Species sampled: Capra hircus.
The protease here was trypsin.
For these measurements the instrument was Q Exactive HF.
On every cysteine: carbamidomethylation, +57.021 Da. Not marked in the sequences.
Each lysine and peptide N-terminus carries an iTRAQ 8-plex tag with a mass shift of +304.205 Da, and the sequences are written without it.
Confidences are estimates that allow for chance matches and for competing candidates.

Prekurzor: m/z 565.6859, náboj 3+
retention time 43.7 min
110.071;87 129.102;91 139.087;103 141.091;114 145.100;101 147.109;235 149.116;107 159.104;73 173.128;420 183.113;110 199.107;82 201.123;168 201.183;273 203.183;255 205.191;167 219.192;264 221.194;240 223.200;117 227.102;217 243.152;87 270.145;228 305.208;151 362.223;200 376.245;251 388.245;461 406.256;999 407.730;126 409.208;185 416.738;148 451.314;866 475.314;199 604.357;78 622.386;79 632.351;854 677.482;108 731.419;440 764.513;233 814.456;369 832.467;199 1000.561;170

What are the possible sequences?
#1 TPEVTVSIIK (prob. 99%)

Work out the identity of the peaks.
mz,ion
451.314,y1
677.482,y3
764.513,y4
406.256,b1
632.351,b3
731.419,b4
832.467,b5
814.456,b5-H2O
1000.561,b7-H2O
475.314,a2
604.357,a3
173.128,internal VT-CO
183.113,internal VT-H2O
199.107,internal PE-CO
201.123,internal VT
227.102,internal PE
305.208,intact tag

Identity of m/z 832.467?
For m/z 832.467, the assignment is b5: the first 5 residues (TPEVT), charge 1+.